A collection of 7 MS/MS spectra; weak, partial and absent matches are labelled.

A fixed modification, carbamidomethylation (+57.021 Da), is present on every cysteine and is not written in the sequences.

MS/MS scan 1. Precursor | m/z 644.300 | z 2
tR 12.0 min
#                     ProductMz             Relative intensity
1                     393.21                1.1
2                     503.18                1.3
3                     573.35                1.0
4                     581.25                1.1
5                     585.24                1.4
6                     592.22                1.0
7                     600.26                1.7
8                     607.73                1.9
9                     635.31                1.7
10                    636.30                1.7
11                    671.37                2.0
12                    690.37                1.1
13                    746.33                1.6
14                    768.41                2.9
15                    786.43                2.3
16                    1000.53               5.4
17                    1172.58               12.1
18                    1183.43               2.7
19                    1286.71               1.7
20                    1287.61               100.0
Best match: DGDTNPDEIRR
Match probability: 0.90
Intensity explained: 86% | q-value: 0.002
Ions assigned: 393.21: y6++; 503.18: b5; 573.35: y4; 635.31: parent-H2O++; 768.41: y6-NH3; 1000.53: y8; 1172.58: y10; 1287.61: parent

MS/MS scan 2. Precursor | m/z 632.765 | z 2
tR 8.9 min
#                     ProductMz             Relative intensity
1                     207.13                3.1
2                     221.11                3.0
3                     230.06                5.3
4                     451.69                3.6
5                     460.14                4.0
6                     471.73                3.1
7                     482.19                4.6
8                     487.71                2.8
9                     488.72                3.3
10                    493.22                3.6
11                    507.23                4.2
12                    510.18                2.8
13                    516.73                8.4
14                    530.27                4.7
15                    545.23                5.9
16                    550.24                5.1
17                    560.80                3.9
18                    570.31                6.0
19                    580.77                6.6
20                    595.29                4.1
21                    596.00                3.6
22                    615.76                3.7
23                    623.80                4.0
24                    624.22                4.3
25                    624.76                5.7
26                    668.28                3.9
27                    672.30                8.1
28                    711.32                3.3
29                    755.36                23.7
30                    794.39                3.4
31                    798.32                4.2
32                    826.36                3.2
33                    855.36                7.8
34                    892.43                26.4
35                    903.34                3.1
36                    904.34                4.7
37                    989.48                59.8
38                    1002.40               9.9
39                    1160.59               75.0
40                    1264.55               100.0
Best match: CDPHWEQHR
Match probability: 0.90
Intensity explained: 25% | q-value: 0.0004
Ions assigned: 510.18: b4; 755.36: y5; 892.43: y6; 989.48: y7

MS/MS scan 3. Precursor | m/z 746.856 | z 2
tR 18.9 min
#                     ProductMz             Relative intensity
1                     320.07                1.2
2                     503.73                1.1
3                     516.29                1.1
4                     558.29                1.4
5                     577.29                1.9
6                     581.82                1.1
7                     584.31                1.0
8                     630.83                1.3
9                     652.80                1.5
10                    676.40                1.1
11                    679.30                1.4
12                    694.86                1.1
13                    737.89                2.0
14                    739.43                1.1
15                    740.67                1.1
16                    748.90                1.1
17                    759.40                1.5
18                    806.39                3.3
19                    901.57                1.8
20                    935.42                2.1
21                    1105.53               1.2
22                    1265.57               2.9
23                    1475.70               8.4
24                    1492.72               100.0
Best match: KVDTNEAASCLER
Match probability: 0.90
Intensity explained: 79% | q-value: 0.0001
Ions assigned: 558.29: b5; 577.29: y4; 806.39: y7; 935.42: y8; 1265.57: y11; 1492.72: parent

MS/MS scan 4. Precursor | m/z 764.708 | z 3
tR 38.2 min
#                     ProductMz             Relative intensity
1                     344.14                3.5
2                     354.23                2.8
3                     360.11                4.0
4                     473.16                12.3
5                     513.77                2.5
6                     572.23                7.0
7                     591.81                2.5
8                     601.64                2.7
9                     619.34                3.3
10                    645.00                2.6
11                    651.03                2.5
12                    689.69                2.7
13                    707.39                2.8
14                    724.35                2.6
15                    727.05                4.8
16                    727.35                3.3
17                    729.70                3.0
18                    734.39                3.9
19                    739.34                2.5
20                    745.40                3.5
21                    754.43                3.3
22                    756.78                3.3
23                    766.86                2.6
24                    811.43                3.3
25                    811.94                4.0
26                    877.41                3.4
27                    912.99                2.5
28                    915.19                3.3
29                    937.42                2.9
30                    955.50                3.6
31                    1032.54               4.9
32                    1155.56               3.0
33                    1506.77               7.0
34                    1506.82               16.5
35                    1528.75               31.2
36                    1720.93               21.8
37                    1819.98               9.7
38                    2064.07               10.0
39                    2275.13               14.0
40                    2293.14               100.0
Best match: (+42.01)-ADDEVVDPKKYLEESCKPK
Match probability: 0.90
Intensity explained: 31% | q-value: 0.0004
Ions assigned: 360.11: DDE internal; 473.16: b4; 572.23: b5; 619.34: y5; 745.40: y12-NH3++; 811.43: y13++; 811.94: y13++ iso1; 1032.54: y17++; 1506.82: y12; 1720.93: y14; 1819.98: y15; 2064.07: y17

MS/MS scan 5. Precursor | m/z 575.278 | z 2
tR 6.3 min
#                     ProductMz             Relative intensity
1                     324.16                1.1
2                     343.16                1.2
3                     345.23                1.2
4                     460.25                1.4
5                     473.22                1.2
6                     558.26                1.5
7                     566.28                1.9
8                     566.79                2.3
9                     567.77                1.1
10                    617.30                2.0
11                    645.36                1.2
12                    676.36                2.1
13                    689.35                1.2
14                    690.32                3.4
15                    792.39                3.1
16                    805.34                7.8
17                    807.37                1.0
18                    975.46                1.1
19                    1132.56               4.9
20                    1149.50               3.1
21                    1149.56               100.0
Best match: SRTETDDVAR
Match probability: 0.60
Other contenders: other, probability 0.40
Ions assigned: 345.23: y3; 460.25: y4; 558.26: b5-NH3; 566.28: parent-H2O++; 690.32: b6; 805.34: b7

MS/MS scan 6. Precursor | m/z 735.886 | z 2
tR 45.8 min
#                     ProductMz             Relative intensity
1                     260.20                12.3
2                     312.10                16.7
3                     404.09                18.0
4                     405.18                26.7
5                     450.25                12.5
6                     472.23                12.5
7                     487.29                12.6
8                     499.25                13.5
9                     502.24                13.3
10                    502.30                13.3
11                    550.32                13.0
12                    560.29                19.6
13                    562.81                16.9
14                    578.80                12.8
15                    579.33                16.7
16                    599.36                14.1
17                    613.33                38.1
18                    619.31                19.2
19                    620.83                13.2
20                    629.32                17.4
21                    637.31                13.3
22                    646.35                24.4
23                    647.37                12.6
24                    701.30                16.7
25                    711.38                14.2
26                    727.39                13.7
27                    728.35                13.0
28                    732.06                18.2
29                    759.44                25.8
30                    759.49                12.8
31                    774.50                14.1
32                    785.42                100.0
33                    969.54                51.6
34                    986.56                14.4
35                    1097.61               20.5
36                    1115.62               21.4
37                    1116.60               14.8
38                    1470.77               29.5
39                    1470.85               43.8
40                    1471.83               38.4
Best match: EMIQAIDAPDIVR
Match probability: 0.90
Intensity explained: 30% | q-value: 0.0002
Ions assigned: 502.24: b4; 502.30: y4; 599.36: y5; 727.39: parent-NH3++; 785.42: y7; 969.54: y9; 1097.61: y10; 1470.77: parent

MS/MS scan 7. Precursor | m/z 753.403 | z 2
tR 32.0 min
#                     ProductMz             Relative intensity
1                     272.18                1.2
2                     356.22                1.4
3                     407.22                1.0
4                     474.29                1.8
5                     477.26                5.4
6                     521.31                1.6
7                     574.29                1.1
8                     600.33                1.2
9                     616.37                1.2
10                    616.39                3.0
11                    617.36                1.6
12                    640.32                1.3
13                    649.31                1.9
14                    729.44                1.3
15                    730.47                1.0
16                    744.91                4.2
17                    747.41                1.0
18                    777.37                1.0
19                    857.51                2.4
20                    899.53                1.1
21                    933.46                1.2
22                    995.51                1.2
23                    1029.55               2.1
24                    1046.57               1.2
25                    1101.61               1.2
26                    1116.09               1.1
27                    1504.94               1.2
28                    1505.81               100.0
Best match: RAQFILQGDACVK
Match probability: 0.90
Intensity explained: 80% | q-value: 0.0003
Ions assigned: 356.22: b6-H2O++; 477.26: y4; 616.37: b5; 649.31: y6; 729.44: b6; 777.37: y7; 857.51: b7; 1029.55: b9; 1505.81: parent

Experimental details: The origin of the sample is Arabidopsis thaliana. Proteins were digested with trypsin. Spectra from timsTOF Pro, fragmentation method CID.